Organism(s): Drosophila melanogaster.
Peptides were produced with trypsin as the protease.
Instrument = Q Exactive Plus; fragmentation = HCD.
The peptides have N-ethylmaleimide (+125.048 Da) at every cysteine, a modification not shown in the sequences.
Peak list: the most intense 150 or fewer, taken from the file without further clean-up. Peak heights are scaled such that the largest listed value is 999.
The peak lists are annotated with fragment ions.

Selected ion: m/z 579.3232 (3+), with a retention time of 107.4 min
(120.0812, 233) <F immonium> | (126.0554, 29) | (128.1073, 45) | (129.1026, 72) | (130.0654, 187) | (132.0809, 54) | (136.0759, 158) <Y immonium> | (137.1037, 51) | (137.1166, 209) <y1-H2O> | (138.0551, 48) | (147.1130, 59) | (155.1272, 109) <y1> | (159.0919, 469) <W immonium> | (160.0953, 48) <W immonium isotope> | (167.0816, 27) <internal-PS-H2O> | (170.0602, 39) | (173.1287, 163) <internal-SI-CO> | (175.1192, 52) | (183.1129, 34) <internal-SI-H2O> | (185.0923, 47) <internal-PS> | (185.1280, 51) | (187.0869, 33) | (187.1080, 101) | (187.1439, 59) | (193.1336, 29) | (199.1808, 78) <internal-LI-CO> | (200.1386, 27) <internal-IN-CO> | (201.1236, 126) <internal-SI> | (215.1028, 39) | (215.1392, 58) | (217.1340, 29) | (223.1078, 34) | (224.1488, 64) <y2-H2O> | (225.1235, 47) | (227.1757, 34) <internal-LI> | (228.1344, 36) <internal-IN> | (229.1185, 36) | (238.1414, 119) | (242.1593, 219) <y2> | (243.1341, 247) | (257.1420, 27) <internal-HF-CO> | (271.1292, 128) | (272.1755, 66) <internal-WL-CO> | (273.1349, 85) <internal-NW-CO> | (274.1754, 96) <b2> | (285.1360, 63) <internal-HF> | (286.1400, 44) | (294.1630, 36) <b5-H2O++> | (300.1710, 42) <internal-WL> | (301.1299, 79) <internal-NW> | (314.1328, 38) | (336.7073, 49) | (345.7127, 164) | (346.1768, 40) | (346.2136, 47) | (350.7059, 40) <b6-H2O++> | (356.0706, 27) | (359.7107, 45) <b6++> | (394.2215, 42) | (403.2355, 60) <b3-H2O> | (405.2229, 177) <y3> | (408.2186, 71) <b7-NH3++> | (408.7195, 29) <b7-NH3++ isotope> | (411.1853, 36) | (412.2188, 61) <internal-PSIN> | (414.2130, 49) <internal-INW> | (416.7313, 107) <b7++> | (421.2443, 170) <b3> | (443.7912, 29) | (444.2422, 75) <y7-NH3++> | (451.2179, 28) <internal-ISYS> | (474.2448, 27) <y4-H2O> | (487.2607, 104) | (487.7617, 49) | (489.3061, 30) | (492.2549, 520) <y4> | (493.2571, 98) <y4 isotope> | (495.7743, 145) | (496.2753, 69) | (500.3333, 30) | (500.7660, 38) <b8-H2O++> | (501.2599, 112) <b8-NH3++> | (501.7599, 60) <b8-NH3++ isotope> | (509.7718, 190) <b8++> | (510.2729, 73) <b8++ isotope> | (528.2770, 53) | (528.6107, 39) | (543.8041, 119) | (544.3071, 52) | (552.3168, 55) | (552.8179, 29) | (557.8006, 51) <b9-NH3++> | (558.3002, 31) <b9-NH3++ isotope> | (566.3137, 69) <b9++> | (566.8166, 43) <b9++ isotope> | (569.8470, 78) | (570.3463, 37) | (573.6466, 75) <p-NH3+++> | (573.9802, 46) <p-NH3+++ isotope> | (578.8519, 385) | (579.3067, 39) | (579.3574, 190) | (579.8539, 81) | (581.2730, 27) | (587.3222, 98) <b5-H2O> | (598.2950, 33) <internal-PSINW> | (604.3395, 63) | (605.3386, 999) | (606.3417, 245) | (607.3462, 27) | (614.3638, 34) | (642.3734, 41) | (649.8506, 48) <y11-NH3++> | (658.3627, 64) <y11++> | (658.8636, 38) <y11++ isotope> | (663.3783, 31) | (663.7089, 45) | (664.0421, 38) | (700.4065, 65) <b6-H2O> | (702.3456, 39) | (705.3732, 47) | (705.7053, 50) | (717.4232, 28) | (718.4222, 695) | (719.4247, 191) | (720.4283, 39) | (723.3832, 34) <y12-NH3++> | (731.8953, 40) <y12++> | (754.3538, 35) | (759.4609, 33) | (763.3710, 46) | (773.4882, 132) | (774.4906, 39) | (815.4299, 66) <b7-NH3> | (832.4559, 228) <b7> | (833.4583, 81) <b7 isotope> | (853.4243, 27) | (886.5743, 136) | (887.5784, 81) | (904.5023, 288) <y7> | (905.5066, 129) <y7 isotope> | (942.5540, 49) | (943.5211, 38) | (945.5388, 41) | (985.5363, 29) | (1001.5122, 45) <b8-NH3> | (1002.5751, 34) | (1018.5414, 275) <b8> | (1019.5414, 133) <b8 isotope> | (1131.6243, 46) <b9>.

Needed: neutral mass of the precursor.
Applying (m/z − 1.00728) × 3 yields 1734.948 Da.

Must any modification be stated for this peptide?
Yes. What should be reported: a heavy SILAC label on K1 and a heavy SILAC label on K14.

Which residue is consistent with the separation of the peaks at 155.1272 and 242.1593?
Delta = 87.0321; match: serine (S) (residue mass 87.0320).

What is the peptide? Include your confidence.
K[+8.0142]HFPSINWLISYSK[+8.0142] - 0.99

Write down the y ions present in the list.
y1, y2, y3, y4, y7, y11 and y12.

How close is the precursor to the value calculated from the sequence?
m/z (calc) = 579.3216; error = +2.8 ppm.